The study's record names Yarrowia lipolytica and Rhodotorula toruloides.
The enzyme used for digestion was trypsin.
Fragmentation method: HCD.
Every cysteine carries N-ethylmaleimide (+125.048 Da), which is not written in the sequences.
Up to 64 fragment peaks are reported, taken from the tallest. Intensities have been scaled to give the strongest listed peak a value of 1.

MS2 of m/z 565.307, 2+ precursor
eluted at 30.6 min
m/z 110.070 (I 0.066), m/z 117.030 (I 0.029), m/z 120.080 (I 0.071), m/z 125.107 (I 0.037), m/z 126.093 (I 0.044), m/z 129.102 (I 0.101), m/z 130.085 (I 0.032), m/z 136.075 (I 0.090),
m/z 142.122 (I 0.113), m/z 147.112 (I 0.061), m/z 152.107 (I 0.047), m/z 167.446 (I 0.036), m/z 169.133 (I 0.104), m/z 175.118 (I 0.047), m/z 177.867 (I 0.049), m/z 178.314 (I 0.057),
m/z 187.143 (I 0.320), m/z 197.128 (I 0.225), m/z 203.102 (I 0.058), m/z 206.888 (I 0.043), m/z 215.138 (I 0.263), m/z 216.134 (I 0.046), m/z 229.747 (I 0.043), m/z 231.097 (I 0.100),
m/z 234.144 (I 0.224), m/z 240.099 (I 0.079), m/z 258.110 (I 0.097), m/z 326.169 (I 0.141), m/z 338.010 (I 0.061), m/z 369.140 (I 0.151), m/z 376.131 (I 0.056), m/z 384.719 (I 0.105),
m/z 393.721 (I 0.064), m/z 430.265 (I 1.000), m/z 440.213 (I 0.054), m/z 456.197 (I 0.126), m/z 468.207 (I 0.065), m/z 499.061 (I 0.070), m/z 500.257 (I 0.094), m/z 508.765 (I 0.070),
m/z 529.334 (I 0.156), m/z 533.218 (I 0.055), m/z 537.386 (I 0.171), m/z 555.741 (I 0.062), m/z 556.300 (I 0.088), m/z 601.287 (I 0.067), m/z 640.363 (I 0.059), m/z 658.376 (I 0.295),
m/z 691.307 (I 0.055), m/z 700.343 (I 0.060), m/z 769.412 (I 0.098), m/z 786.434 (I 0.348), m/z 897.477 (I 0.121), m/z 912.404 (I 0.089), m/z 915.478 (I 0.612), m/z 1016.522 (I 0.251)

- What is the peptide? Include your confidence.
  LTEQEVPVSK
Assignment confidence: 99%

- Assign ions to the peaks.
  129.102 → y1-H2O
130.085 → y1-NH3
147.112 → y1
187.143 → a2
197.128 → b2-H2O
203.102 → internal TE-CO
215.138 → b2
216.134 → y2-H2O
231.097 → internal TE
234.144 → y2
240.099 → internal EQ-H2O
258.110 → internal EQ
326.169 → b3-H2O
384.719 → y7-H2O²⁺
393.721 → y7²⁺
430.265 → y4
500.257 → y9-NH3²⁺
508.765 → y9²⁺
529.334 → y5
556.300 → precursor-H2O²⁺
601.287 → b5
640.363 → y6-H2O
658.376 → y6
700.343 → b6
769.412 → y7-NH3
786.434 → y7
915.478 → y8
1016.522 → y9